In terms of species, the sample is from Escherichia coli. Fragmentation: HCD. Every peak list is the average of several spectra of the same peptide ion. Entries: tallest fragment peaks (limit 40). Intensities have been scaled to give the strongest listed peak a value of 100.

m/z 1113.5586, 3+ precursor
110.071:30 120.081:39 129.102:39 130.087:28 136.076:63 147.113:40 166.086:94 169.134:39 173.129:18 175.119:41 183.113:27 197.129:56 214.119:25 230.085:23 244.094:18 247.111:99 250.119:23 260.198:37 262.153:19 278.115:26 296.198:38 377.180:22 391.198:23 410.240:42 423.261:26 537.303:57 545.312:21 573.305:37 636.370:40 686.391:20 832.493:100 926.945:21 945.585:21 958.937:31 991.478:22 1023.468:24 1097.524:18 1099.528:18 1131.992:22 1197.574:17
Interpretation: VM(ox)VTSHLGRPTEGEYN(deam)EEFSLLPVVNYLK (90%)
Modifications: oxidation on M2 and deamidation on N16; Calculated mass: 3337.6540 Da; Intensity explained: 73%; Bond coverage: 8 of 28; Source protein: Phosphoglycerate kinase (pgk, P0A799); Residues: 54-82; Species: Escherichia coli
Peak assignments:
110.071 30 imm. H
120.081 39 imm. F
129.102 39 y1-H2O
130.087 28 y1-NH3
136.076 63 imm. Y
147.113 40 y1
166.086 94 none
169.134 39 internal PV-CO
173.129 18 none
175.119 41 none
183.113 27 b2-CH4SO
197.129 56 internal PV
214.119 25 internal VN
230.085 23 none
244.094 18 none
247.111 99 b2
250.119 23 internal NY-CO
260.198 37 y2
262.153 19 none
278.115 26 internal NY
296.198 38 internal PVV
377.180 22 internal VNY
391.198 23 internal NYL
410.240 42 internal PVVN
423.261 26 y3
537.303 57 y4
545.312 21 none
573.305 37 internal PVVNY
636.370 40 y5
686.391 20 internal PVVNYL
832.493 100 y7
926.945 21 none
945.585 21 y8
958.937 31 none
991.478 22 none
1023.468 24 none
1097.524 18 none
1099.528 18 none
1131.992 22 b20-H2O++
1197.574 17 none